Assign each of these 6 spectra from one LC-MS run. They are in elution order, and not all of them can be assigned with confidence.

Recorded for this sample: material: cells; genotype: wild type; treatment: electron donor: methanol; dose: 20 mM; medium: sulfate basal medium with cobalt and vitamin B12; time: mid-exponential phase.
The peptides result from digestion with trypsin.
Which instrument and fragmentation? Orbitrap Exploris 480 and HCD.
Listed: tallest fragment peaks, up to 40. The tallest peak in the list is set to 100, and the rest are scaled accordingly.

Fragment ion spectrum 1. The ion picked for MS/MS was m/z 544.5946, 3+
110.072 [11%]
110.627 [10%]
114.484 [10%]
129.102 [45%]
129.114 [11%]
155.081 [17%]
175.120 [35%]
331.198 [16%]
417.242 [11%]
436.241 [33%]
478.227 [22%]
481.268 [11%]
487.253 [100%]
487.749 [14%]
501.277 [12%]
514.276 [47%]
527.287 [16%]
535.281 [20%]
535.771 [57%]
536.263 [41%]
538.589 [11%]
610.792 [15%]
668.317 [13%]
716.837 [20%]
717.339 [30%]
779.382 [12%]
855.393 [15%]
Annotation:
* 110.072 = immonium H
* 129.114 = immonium R
* 175.120 = y1
* 478.227 = y15^3
* 514.276 = y5
* 538.589 = p-H2O^3
* 610.792 = y13^2
* 668.317 = y14^2
* 716.837 = y15^2
* 717.339 = y15^2 isotope
* 779.382 = y8
Candidate: QAPDGQAGQAGHPGQGR
Conf.: 90%
Other possibilities: nothing close
Precursor mass error: +3.6 ppm
Protein: Sensory/regulatory protein RpfC (C3Y92_06955, A0A4P6HIT3)
Protein positions: 1144-1160
Neutral mass: 1630.762 Da
Order taken from the database: Q1-A2, G5-Q9, A10-H12, P13-G16

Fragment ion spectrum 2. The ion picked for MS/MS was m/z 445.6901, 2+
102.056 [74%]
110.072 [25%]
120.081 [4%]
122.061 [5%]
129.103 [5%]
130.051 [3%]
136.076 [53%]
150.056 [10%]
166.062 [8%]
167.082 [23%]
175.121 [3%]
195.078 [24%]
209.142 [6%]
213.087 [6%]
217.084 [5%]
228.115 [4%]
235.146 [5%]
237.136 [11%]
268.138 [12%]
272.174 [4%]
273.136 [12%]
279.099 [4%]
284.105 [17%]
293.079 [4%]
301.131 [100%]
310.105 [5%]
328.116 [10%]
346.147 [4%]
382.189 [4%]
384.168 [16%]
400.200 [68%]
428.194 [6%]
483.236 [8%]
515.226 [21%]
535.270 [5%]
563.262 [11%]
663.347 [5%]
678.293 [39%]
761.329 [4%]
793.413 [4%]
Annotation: none
Candidate: unknown
Neutral mass: 889.366 Da

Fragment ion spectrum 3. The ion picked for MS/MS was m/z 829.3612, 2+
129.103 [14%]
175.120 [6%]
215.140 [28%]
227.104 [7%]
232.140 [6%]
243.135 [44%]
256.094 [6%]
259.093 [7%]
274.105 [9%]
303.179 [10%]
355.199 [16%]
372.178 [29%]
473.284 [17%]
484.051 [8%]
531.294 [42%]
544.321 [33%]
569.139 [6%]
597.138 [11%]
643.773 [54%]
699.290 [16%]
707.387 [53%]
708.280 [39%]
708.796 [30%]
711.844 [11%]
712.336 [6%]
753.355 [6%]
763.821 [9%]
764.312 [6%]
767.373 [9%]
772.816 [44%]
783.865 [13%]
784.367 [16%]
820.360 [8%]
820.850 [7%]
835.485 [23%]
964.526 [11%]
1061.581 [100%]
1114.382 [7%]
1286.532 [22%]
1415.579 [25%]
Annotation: none
Candidate: none found
Neutral mass: 1656.708 Da

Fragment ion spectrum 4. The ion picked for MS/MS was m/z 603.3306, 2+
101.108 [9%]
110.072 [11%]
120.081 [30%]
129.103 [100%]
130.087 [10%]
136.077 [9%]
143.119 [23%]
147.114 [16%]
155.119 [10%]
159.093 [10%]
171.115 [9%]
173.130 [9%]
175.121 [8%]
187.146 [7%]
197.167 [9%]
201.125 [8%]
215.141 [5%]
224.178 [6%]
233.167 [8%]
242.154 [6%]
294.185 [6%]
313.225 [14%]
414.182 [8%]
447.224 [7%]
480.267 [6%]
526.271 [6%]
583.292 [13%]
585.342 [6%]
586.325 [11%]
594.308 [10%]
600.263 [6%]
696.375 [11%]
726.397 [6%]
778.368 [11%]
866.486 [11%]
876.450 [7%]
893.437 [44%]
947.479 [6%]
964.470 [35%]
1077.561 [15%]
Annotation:
* 101.108 = a1
* 129.103 = y1-H2O
* 130.087 = y1-NH3
* 136.077 = immonium Y
* 147.114 = y1
* 224.178 = b2-H2O
* 313.225 = b3
* 447.224 = y7^2
* 893.437 = y7
* 964.470 = y8
* 1077.561 = y9
Candidate: KIAEDPEYLK
Conf.: 70%
Other possibilities: nothing close
Neutral mass: 1204.647 Da

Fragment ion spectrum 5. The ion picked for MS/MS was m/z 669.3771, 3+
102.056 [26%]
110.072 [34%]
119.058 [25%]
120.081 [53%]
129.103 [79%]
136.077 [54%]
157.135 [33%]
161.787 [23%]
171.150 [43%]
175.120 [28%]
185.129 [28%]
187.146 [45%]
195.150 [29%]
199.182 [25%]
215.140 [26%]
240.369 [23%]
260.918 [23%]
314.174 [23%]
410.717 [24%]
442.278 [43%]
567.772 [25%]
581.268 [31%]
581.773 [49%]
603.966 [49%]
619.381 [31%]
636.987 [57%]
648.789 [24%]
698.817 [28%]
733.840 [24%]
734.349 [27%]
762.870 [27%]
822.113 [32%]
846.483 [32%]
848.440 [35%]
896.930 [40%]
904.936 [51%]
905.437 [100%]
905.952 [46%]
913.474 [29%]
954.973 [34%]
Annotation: none
Candidate: no peptide assigned
Neutral mass: 2005.109 Da

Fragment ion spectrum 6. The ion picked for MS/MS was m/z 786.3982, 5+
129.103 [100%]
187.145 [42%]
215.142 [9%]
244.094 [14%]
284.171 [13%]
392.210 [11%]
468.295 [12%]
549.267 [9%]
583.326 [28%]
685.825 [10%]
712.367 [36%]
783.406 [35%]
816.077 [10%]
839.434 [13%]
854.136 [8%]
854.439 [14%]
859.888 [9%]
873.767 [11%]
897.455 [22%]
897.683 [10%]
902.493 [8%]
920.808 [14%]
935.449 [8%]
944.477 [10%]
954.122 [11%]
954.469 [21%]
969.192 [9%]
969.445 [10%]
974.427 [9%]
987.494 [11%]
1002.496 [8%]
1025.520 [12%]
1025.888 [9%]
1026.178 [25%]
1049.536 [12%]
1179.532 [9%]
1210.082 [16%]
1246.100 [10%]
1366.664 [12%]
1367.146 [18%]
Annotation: none
Candidate: unidentified
Neutral mass: 3926.955 Da